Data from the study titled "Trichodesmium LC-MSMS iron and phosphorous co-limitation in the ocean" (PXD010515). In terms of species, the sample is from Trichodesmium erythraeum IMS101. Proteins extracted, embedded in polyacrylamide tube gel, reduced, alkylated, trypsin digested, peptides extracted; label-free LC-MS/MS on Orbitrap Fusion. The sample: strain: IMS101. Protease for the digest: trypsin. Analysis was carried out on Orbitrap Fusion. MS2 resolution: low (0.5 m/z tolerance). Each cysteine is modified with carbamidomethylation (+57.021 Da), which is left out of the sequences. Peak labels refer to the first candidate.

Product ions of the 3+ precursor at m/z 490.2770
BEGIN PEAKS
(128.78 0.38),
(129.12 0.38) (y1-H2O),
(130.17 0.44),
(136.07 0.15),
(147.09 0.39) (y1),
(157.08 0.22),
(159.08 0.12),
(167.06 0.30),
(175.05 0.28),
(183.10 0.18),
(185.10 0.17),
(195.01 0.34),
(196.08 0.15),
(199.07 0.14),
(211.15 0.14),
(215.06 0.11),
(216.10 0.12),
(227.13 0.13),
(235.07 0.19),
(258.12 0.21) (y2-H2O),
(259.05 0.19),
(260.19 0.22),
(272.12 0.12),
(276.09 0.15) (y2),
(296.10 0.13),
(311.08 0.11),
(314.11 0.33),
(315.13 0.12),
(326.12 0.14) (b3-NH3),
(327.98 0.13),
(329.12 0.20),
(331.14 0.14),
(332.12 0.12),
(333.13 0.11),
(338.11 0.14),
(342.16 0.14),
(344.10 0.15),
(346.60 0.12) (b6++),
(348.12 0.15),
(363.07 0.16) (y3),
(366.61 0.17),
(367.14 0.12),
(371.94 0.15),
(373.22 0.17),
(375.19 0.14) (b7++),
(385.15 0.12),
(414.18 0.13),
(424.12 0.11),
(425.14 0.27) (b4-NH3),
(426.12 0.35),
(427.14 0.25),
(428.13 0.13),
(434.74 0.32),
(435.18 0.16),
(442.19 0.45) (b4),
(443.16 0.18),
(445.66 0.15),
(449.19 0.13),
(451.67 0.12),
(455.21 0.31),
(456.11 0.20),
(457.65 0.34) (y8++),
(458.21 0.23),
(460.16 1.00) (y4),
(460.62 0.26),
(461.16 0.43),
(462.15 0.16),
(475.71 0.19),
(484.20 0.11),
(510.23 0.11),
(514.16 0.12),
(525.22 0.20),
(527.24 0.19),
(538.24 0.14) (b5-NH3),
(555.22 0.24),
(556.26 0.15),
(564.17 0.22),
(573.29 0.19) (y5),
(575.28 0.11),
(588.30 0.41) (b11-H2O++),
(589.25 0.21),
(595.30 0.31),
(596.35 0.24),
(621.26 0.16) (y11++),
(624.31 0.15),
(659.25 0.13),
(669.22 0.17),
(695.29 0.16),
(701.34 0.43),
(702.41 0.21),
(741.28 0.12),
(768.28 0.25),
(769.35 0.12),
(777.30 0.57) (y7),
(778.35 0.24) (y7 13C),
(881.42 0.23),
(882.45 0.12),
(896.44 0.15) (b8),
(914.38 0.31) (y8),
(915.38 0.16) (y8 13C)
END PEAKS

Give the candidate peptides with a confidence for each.
KVDVIHGFIPSEK
Certainty: almost certain, 99%

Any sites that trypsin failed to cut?
1 altogether: after K1.

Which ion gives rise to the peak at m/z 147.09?
m/z 147.09, ion y1, the last residue (K), charge 1+.